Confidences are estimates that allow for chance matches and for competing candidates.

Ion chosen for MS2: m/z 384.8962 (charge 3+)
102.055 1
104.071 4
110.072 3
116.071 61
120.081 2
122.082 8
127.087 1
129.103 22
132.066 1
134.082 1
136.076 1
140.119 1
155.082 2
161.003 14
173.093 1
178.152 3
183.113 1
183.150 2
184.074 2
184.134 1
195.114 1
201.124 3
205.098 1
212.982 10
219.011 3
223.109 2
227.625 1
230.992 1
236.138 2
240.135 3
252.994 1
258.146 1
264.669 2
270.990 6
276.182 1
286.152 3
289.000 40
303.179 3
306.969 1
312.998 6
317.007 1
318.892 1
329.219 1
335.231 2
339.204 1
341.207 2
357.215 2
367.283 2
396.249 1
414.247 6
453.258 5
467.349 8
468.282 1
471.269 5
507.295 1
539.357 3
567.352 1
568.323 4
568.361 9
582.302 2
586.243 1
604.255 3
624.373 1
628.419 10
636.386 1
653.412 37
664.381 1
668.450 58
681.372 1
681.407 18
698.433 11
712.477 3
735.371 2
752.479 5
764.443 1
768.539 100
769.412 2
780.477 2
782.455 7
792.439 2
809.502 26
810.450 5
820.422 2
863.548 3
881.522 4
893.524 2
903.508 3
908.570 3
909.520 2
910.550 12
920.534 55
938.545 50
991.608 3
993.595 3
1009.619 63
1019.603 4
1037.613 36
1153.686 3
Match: REKGPIKEVP (confident)
Modifications: none | Chemical formula: C51H89N15O15 | Monoisotopic mass: 1151.6663 Da | Precursor error: +0.4 ppm | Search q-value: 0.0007 | Protein match: Chondrosarcoma-associated gene 2/3 protein (CSAG2, Q9Y5P2) | Protein positions: 112-121 | Species: Homo sapiens | Observed mass: 1151.667 Da | Stretches of unproven order: R1-E2
Interpreted peaks: imm. E = 102.055; y1 = 116.071; b4-NH3++ = 227.625; b4++ = 236.138; b2 = 286.152; internal KEV-H2O = 339.204; b6++ = 341.207; internal KEV = 357.215; b7-H2O++ = 396.249; b3 = 414.247; b4-H2O = 453.258; internal PIKE = 468.282; b4 = 471.269; y5-H2O = 567.352; b5 = 568.323; a6 = 653.412; b6-NH3 = 664.381; b6 = 681.407; b7 = 809.502; a8 = 910.550; b8-H2O = 920.534; b8 = 938.545; a9 = 1009.619; b9-H2O = 1019.603; b9 = 1037.613

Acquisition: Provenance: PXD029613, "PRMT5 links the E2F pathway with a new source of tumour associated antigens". Source organism: Homo sapiens. Experimental condition: strain: HCT116; material: colon cancer cells. Protease digestion: not performed. The instrument in this experiment was Orbitrap Fusion Lumos.